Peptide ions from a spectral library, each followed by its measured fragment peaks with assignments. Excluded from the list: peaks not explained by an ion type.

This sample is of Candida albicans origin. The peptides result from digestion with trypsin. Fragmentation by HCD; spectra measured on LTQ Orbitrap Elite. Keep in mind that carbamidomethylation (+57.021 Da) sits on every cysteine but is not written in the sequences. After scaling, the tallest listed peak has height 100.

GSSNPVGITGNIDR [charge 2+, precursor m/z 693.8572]
(117.067, 7) [a2+]
(145.062, 18) [b2+]
(158.093, 9) [y1-NH3+]
(169.135, 40) [internal PV-CO]
(175.120, 54) [y1+]
(197.130, 13) [internal PV]
(202.083, 15) [internal SN]
(214.084, 12) [b3-H2O+]
(254.152, 13) [internal PVG]
(290.147, 6) [y2+]
(328.127, 10) [b4-H2O+]
(346.139, 7) [b4+]
(426.160, 7) [b5-NH3+]
(521.292, 20) [y10++]
(525.232, 9) [b6-NH3+]
(574.298, 19) [y5+]
(675.346, 58) [y6+]
(788.430, 17) [y7+]
(845.453, 100) [y8+]
(944.522, 27) [y9+]
(1041.575, 64) [y10+]
Chance of being right: 99%

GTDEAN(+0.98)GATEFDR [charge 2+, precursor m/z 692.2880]
(120.082, 22) [Imm-F]
(131.082, 24) [a2+]
(141.067, 55) [b2-H2O+]
(159.078, 25) [b2+]
(175.120, 93) [y1+]
(256.094, 55) [b3-H2O+]
(274.104, 24) [b3+]
(316.115, 24) [internal DEA]
(437.217, 24) [y3+]
(667.307, 51) [y5+]
(738.346, 20) [y6+]
(795.367, 100) [y7+]
(910.394, 90) [y8+]
(981.434, 66) [y9+]
Chance of being right: 99%